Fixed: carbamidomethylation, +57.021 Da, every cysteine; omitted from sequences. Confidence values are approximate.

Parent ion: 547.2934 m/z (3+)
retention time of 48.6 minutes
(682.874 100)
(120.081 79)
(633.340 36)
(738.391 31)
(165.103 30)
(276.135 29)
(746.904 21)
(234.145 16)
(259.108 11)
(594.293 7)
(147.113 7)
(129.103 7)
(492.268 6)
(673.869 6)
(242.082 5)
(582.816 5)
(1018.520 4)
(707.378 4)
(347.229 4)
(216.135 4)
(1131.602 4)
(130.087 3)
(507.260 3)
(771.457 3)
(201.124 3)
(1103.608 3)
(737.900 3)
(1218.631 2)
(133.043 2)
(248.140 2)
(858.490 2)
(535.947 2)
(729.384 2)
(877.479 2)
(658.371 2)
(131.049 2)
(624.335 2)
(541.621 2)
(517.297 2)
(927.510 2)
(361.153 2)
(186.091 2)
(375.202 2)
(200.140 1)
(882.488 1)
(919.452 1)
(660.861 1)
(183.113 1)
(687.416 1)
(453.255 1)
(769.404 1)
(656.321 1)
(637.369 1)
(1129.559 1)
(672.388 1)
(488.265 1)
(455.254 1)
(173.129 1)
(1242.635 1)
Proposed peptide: FQVTMRGLLSCLSK [0.99]
Formula: C71H122N20O20S2 | Theoretical neutral mass: 1638.8586 Da | Mass error: -0.1 ppm | Matched intensity: 76% | Neutral mass: 1638.858 Da | Stretches of unproven order: G7-L8
Identified fragments: y1 at 147.113 | y2 at 234.145 | y3 at 347.229 | y4 at 507.260 | y5 at 594.293 | y6 at 707.378 | y8 at 877.479 | y9^2 at 517.297 | y10^2 at 582.816 | y11^2 at 633.340 | y12^2 at 682.874 | y13^2 at 746.904 | b2 at 276.135 | b3 at 375.202 | y1-18 at 129.103 | y1-17 at 130.087 | y2-18 at 216.135 | y11-18^2 at 624.335 | y12-18^2 at 673.869 | y13-18^2 at 737.900 | b2-17 at 259.108 | a2 at 248.140 | prec-17^3 at 541.621 | int(VT-28) at 173.129 | int(VT-18) at 183.113 | int(VT) at 201.124 | int(LSC) at 361.153 | int(VTMR) at 488.265 | imm F at 120.081 | imm C(cam) at 133.043

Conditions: Sample conditions: run type: standard. Fragmentation type: HCD. Sample: chemically synthesised peptides.